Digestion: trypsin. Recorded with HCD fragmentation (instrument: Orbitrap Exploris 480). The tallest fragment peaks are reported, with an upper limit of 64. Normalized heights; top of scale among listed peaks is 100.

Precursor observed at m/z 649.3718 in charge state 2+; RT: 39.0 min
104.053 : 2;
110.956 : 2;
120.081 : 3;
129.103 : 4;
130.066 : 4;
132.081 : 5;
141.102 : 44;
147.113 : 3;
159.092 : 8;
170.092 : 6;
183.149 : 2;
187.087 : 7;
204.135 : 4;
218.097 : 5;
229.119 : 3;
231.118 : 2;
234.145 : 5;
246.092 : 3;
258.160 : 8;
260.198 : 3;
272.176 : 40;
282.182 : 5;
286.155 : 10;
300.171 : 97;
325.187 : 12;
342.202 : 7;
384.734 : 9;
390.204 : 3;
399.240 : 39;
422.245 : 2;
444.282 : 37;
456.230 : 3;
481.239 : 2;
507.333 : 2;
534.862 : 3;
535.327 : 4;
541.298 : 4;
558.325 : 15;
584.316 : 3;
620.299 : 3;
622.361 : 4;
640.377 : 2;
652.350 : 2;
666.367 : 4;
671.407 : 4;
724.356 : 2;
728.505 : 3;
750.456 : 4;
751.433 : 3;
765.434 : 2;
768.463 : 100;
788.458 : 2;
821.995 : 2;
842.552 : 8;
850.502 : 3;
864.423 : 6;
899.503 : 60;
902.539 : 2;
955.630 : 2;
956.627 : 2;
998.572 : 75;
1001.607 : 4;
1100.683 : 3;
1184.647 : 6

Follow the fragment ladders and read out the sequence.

Precursor m/z = 649.3718, charge = 2+, neutral mass = 1296.729 Da.

y fragments, read from the C-terminus, starting with one water and one proton (19.018):
y1 147.113: +128.095 = K
y2 234.145: +87.032 = S
y4 444.282: +210.137 = a gap that could be L/I + P
y5 558.325: +114.043 = N
y6 671.407: +113.082 = L/I
y7 768.463: +97.056 = P
y8 899.503: +131.040 = M
y9 998.572: +99.069 = V
y10 1184.647: +186.075 = W
Going from the last y ion to the whole peptide (MH+): 113.09 = L/I

b ladder, read from the N-terminal end, beginning with a proton (1.007):
b2 300.171: +299.164 = a gap that could be L/I + W
b3 399.240: +99.069 = V

Sequence with mass gaps: LWVMPLN[gap 210.137]SK. L stands for leucine or isoleucine, which have the same mass.

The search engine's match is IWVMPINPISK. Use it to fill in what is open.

PI accounts for the 210.137 gap (calc. 210.137).
Peptide mass: 1296.726 Da (calculated).

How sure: 0.99
Peak identities: y_7 at 768.463; b_2 at 300.171; y_9 at 998.572; y_8 at 899.503; a_2 at 272.176; b_3 at 399.240; y_4 at 444.282; y_5 at 558.325; PIN internal at 325.187; WV internal at 286.155; y_7^2 at 384.734; imm. W at 159.092; WV-CO internal at 258.160; y_10 at 1184.647; y_2 at 234.145; PINPI internal at 535.327; y_6 at 671.407; y_7-H2O at 750.456; y_1-H2O at 129.103; PINPIS internal at 622.361; y_5-NH3 at 541.298; MPIN internal at 456.230; y_1 at 147.113; y_7-NH3 at 751.433; y_10-NH3^2 at 584.316; imm. M at 104.053; VM internal at 231.118